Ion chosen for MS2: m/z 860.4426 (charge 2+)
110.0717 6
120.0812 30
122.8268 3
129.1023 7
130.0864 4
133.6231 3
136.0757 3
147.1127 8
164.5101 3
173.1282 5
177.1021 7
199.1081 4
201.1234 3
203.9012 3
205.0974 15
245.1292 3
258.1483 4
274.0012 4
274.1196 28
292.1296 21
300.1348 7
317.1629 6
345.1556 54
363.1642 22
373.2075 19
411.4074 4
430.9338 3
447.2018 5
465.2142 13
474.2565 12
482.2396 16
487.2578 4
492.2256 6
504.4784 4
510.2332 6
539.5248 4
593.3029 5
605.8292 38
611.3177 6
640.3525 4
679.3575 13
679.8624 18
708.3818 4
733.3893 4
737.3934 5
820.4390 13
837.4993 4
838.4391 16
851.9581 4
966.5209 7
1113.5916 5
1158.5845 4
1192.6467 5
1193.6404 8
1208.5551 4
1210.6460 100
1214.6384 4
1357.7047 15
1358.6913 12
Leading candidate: GFSAFPFELLHTPEK
Conf.: 0.99
Next best: -
Modified residues: none; Elemental formula: C83H118N18O22; Precursor mass error: +2.2 ppm; Intensity explained: 77%; Cleavages seen: 10 of 14; Protein match: Epoxide hydrolase 1 (EPHX1, P07099); Position in protein: 397-411; Precursor neutral mass: 1718.871 Da; Order not shown by the fragments: G1-F2, E8-L10, P13-E14
Ion assignments: 110.0717 imm(H), 120.0812 imm(F), 129.1023 y1-H2O, 130.0864 y1-NH3, 147.1127 y1, 177.1021 a2, 199.1081 int(TP), 205.0974 b2, 245.1292 int(FP), 258.1483 y2-H2O, 274.1196 b3-H2O, 292.1296 b3, 345.1556 b4-H2O, 363.1642 b4, 373.2075 y3, 474.2565 y4, 482.2396 a5, 487.2578 int(PFEL), 492.2256 b5-H2O, 510.2332 b5, 593.3029 y5-H2O, 605.8292 y10(2+), 611.3177 y5, 679.3575 y11(2+), 679.8624 y11(2+) 13C, 737.3934 int(PFELLH), 966.5209 y8, 1113.5916 y9, 1192.6467 y10-H2O, 1210.6460 y10, 1357.7047 y11

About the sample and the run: The sample was sourced from Homo sapiens. Conditions of this sample: method: Q Exactive, LC-MS/MS. Fragmentation by HCD.